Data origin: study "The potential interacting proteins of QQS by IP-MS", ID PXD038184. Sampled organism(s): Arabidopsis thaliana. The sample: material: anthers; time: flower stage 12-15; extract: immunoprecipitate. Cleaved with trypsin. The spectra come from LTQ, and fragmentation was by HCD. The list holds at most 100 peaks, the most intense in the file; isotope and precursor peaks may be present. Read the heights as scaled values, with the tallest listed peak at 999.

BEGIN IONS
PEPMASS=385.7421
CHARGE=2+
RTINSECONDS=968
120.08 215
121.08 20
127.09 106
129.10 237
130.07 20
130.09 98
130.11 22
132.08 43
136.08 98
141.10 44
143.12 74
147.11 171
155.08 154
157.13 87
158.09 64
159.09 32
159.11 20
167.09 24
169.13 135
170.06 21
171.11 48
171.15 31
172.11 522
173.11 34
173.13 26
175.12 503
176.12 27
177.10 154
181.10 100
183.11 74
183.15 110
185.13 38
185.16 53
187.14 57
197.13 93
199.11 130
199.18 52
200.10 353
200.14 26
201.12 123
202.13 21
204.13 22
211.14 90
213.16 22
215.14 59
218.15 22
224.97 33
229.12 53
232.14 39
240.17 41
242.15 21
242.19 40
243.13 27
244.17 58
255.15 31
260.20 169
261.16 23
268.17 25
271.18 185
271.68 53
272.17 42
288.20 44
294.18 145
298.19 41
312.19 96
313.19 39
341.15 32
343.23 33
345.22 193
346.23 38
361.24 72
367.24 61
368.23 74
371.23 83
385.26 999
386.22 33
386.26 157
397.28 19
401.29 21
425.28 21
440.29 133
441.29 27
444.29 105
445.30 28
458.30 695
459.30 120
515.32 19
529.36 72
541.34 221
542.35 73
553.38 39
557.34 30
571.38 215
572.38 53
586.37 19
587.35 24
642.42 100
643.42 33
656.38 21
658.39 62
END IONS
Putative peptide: [+57.0215]-AAIPTIK (0.90)
Elemental formula: C35H63N9O10; Error: -0.2 ppm; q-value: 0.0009; Measured neutral mass: 769.470 Da
Assignments:
458.30: y4
172.11: a2
200.10: b2
129.10: y1-H2O
571.38: y5
147.11: y1
260.20: y2
294.18: internal IPT-H2O
440.29: y4-H2O
459.30: y4 iso1
642.42: y6
130.09: y1-NH3
312.19: internal IPT
361.24: y3
572.38: y5 iso1
242.19: y2-H2O
313.19: b3
173.11: a2 iso1
343.23: y3-H2O
643.42: y6 iso1
441.29: y4-H2O iso1
130.11: y1-H2O iso1